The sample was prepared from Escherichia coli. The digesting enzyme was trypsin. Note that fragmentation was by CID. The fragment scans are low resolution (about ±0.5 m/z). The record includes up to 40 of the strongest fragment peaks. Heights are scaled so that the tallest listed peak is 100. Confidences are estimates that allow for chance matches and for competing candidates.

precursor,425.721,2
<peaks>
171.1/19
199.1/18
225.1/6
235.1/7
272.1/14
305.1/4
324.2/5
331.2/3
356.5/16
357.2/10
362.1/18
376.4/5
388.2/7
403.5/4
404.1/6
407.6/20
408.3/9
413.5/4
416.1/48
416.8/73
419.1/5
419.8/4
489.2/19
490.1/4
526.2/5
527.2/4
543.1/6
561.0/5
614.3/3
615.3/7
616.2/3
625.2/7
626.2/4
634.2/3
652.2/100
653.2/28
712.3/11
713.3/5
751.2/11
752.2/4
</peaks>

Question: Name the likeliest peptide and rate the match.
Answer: VVM[Dioxidation]TGPSK
Est. probability: 0.90
Not ruled out: nothing close

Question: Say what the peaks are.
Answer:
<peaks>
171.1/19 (a2)
199.1/18 (b2)
225.1/6 (?)
235.1/7 (?)
272.1/14 (?)
305.1/4 (?)
324.2/5 (?)
331.2/3 (y3)
356.5/16 (?)
357.2/10 (?)
362.1/18 (b3)
376.4/5 (?)
388.2/7 (y4)
403.5/4 (?)
404.1/6 (?)
407.6/20 (?)
408.3/9 (?)
413.5/4 (?)
416.1/48 (?)
416.8/73 (p-H2O 2+)
419.1/5 (?)
419.8/4 (?)
489.2/19 (y5)
490.1/4 (y5 iso1)
526.2/5 (?)
527.2/4 (?)
543.1/6 (?)
561.0/5 (?)
614.3/3 (?)
615.3/7 (?)
616.2/3 (?)
625.2/7 (?)
626.2/4 (?)
634.2/3 (y6-H2O)
652.2/100 (y6)
653.2/28 (y6 iso1)
712.3/11 (?)
713.3/5 (?)
751.2/11 (y7)
752.2/4 (y7 iso1)
</peaks>